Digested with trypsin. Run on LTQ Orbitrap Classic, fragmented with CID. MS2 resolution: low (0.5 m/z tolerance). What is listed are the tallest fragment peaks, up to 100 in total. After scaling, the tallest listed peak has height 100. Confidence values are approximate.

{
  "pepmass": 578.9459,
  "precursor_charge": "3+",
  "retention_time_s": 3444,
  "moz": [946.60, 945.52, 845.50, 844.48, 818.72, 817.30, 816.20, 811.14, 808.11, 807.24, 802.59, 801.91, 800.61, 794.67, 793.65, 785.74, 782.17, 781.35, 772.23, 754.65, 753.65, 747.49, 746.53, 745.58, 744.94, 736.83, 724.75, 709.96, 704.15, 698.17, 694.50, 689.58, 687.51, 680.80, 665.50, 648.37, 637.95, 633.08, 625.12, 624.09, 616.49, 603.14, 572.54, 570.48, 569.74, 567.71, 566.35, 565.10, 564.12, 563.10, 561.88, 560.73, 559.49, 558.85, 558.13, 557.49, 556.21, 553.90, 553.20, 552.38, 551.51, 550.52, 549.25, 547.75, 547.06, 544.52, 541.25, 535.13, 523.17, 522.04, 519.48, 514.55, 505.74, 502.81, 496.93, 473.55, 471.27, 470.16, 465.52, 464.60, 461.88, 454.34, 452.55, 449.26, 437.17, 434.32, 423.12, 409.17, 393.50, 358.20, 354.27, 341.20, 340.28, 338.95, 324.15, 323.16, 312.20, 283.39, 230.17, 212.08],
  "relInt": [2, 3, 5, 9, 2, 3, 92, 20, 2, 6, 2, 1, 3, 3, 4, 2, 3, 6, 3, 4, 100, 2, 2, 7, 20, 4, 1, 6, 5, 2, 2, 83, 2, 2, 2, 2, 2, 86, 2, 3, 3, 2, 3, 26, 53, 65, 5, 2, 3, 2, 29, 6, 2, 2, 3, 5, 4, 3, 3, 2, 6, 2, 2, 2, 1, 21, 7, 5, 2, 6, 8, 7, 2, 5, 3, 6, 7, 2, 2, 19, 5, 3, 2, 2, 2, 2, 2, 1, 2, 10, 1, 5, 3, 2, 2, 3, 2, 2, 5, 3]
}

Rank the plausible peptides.
1) NDQINLDEVERFDK | very high

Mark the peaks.
| m/z | ion |
|---|---|
| 212.08 | b2-H2O |
| 230.17 | b2 |
| 358.20 | b3 |
| 461.88 | y7++ |
| 471.27 | b4 |
| 519.48 | y8++ |
| 633.08 | y10++ |
| 689.58 | y11++ |
| 753.65 | y12++ |
| 811.14 | y13++ |